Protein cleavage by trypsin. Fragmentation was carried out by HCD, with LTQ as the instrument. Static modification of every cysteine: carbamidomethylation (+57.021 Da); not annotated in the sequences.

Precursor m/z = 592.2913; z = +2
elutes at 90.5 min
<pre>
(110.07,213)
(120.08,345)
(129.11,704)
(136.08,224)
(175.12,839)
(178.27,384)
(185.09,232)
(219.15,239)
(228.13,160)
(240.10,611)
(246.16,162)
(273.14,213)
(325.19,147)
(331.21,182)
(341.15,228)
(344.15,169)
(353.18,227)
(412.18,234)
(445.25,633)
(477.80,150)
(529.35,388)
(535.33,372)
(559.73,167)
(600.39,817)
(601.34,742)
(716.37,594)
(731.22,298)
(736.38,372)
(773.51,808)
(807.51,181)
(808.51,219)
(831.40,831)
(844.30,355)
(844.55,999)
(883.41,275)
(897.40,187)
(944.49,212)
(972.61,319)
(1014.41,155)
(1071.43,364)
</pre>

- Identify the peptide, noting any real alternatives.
  [Gln->pyro-Glu]-QQLDDGVNGVR
Confidence: 0.99

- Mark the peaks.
  175.12 (y1), 831.40 (y8), 601.34 (y6), 445.25 (y4), 240.10 (b2), 716.37 (y7), 353.18 (b3), 944.49 (y9), 331.21 (y3), 344.15 (int. LDD), 325.19 (a3)

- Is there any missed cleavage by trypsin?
  No.